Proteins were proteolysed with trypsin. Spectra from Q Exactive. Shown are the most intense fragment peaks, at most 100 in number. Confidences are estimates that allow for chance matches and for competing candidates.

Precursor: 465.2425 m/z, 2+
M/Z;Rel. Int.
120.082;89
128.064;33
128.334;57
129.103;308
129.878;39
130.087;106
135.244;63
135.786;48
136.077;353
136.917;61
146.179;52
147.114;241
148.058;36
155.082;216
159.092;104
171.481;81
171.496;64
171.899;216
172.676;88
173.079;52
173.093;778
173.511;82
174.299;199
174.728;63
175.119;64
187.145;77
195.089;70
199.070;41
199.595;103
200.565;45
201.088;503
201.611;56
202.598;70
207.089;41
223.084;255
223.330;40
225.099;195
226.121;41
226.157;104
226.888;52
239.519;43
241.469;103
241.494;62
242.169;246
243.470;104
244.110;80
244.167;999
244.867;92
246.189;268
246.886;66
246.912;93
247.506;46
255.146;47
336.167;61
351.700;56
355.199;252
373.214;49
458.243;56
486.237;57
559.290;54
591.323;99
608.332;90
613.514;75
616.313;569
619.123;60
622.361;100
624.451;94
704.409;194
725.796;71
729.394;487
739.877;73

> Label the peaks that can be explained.
mz,ion
129.103,y1-H2O
130.087,y1-NH3
147.114,y1
159.092,W immonium
173.093,a2
201.088,b2
226.157,y2-H2O
244.110,int(GW)
244.167,y2
355.199,y3-H2O
373.214,y3
486.237,int(EIGW)
559.290,y4
616.313,y5
729.394,y6

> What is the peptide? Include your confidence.
AEIGWEPK (99%)

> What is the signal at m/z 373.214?
Peak m/z 373.214 -> y3: the last 3 residues (EPK), charge 1+.

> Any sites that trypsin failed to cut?
It has none.

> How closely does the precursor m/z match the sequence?
The mass error is +5.4 ppm, as the calculated m/z is 465.2400.

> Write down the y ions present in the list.
y1, y2, y3, y4, y5 and y6.